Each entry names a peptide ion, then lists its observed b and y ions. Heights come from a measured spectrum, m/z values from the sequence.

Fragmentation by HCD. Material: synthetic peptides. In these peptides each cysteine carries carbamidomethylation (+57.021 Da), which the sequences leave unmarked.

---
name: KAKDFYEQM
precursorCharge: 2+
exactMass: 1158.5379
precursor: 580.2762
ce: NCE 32
ms2:
- [882.436, 999, "b7"]
- [150.058, 809, "y1"]
- [753.393, 569, "b6"]
- [278.117, 370, "y2"]
- [1010.494, 300, "b8"]
- [441.721, 240, "b7++"]
- [590.330, 230, "b5"]
- [505.751, 210, "b8++"]
- [328.234, 190, "b3"]
- [443.261, 160, "b4"]
- [1031.450, 130, "y8"]
- [200.139, 120, "b2"]
- [960.413, 100, "y7"]
- [377.200, 60, "b6++"]

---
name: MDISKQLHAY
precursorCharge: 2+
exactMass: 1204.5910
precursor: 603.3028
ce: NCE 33
ms2:
- [247.075, 999, "b2"]
- [846.447, 799, "y7"]
- [390.177, 559, "y3"]
- [477.247, 440, "b8++"]
- [182.081, 390, "y1"]
- [480.269, 280, "y8++"]
- [253.118, 260, "y2"]
- [537.783, 260, "y9++"]
- [816.428, 260, "b7"]
- [959.531, 250, "y8"]
- [759.415, 240, "y6"]
- [1074.558, 190, "y9"]
- [360.159, 180, "b3"]
- [423.727, 170, "y7++"]
- [503.261, 170, "y4"]
- [512.766, 170, "b9++"]
- [631.320, 170, "y5"]
- [703.344, 160, "b6"]
- [953.487, 120, "b8"]
- [447.191, 60, "b4"]
- [380.211, 50, "y6++"]
- [575.286, 50, "b5"]

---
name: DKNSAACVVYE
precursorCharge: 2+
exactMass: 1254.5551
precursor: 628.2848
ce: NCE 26
ms2:
- [311.124, 999, "y2"]
- [945.446, 500, "b9"]
- [846.377, 290, "b8"]
- [148.060, 180, "y1"]
- [423.692, 110, "b8++"]
- [747.309, 90, "b7"]
- [410.192, 70, "y3"]
- [473.227, 70, "b9++"]
- [587.278, 70, "b6"]
- [1108.509, 50, "b10"]
- [374.158, 40, "b7++"]
- [516.241, 40, "b5"]
- [669.291, 30, "y5"]
- [244.129, 20, "b2"]
- [445.204, 20, "b4"]
- [509.261, 20, "y4"]
- [554.758, 20, "b10++"]
- [358.172, 10, "b3"]

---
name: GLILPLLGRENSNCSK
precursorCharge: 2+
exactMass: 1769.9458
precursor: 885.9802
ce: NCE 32
ms2:
- [1374.679, 999, "y12"]
- [284.197, 639, "b3"]
- [687.843, 609, "y12++"]
- [744.385, 250, "y13++"]
- [1051.458, 140, "y9"]
- [1487.763, 110, "y13"]
- [171.113, 90, "b2"]
- [1164.543, 80, "y10"]
- [234.145, 60, "y2"]
- [800.927, 60, "y14++"]
- [1277.627, 60, "y11"]
- [394.175, 50, "y3"]
- [397.281, 50, "b4"]
- [147.113, 40, "y1"]
- [494.334, 30, "b5"]
- [607.418, 30, "b6"]
- [1377.785, 30, "b13"]
- [508.218, 20, "y4"]
- [595.250, 20, "y5"]
- [709.293, 20, "y6"]
- [838.336, 20, "y7"]
- [1176.710, 20, "b11"]
- [582.775, 10, "y10++"]
- [639.317, 10, "y11++"]
- [857.469, 10, "y15++"]
- [933.624, 10, "b9"]
- [1537.816, 10, "b14"]
- [1600.848, 10, "y14"]

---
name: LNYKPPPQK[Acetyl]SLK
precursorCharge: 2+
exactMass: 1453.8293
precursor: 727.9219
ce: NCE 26
ms2:
- [936.551, 999, "y8"]
- [228.134, 320, "b2"]
- [391.198, 180, "b3"]
- [839.499, 110, "y7"]
- [468.779, 70, "y8++"]
- [519.293, 50, "b4"]
- [742.446, 50, "y6"]
- [1064.646, 50, "y9"]
- [532.827, 40, "y9++"]
- [147.113, 30, "y1"]
- [616.345, 30, "b5"]
- [671.380, 30, "y11++"]
- [347.229, 20, "y3"]
- [614.358, 20, "y10++"]
- [1227.710, 20, "y10"]